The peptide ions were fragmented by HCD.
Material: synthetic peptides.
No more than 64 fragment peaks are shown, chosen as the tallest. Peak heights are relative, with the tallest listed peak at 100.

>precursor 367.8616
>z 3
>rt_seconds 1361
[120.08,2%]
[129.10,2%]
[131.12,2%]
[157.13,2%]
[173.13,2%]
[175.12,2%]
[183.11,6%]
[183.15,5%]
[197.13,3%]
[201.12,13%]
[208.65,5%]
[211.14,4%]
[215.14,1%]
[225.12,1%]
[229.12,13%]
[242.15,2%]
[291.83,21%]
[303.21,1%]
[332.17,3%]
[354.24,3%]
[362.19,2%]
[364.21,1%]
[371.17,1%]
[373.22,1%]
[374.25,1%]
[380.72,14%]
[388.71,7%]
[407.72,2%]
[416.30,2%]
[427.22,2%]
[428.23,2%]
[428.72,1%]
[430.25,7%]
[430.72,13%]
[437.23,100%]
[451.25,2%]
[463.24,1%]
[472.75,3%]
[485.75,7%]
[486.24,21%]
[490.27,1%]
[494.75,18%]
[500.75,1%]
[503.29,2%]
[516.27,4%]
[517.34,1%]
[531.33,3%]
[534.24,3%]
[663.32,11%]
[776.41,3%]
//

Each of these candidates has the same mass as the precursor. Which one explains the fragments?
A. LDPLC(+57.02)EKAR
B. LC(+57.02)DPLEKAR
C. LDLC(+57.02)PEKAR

Select A (LDPLC(+57.02)EKAR).

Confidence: 99%
Ions assigned: 175.12: y1+, 183.15: internal-PL-CO, 201.12: a2+, 211.14: internal-PL, 229.12: b2+, 291.83: y7+++, 332.17: y5++, 362.19: precursor-NH3+++, 374.25: y3+, 388.71: y6++, 428.23: y7-H2O++, 437.23: y7++, 494.75: y8++, 503.29: y4+, 663.32: y5+, 776.41: y6+